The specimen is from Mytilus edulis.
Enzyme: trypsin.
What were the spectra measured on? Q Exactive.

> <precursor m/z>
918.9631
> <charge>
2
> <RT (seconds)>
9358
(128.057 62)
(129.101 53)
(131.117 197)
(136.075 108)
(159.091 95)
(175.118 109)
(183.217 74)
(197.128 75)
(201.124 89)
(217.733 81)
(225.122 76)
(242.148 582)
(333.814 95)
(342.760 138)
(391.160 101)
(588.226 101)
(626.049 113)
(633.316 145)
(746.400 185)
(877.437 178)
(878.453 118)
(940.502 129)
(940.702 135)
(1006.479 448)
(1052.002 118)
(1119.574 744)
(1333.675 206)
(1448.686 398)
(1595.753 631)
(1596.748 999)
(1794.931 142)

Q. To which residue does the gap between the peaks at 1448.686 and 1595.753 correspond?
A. Difference 147.067, in line with phenylalanine (F) (residue mass 147.068).

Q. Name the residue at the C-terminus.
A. Arginine, i.e. R.

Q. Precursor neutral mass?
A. The neutral mass is 1835.912 Da, from (m/z − 1.00728) × 2.

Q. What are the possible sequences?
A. LQFDDVLEMLESLER (confidence 90%)

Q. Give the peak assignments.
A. 175.118 y1+ | 201.124 internal SL | 225.122 b2-NH3+ | 242.148 b2+ | 391.160 internal QFD | 633.316 y5+ | 746.400 y6+ | 877.437 y7+ | 1006.479 y8+ | 1119.574 y9+ | 1448.686 y12+ | 1595.753 y13+ | 1596.748 y13+ isotope

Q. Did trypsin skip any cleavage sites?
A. None.

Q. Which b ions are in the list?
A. b2.

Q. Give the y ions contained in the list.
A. y1, y5, y6, y7, y8, y9, y12 and y13.

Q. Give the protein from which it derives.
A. VPS13A_C (MEDL_35126, A0A8S3ST88), residues 329 to 343.